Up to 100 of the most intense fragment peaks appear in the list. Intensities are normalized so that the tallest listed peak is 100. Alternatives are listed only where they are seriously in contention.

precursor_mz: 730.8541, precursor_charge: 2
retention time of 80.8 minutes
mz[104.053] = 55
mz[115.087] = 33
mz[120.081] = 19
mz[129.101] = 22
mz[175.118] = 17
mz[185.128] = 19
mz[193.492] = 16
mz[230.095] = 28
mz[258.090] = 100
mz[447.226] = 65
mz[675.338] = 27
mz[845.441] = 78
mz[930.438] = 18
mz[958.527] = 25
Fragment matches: 175.118 (y1 +R), 447.226 (y5), 675.338 (y7 +LD), 845.441 (y9 +GI), 958.527 (y10 +I), 230.095 (internal PC(+57.02)-28), 258.090 (internal PC(+57.02)), 104.053 (immonium M)
Plausible peptides:
1) GGMPC(+57.02)IGILDSGGAR	90%
PTMs: carbamidomethylation on C5 | Chemical formula: C59H101N19O20S2 | Monoisotopic mass: 1459.6912 Da | Share of listed intensity explained: 76% | Bonds covered: 5 of 14 | Stretches of unproven order: G1-C5, G7-I8, L9-D10, S11-A14

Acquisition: The sample under study is from Microbacterium sp. LEw-1055. Experimental condition: strain: Viu22. Enzyme used for proteolysis: trypsin. The instrument used was Q Exactive HF.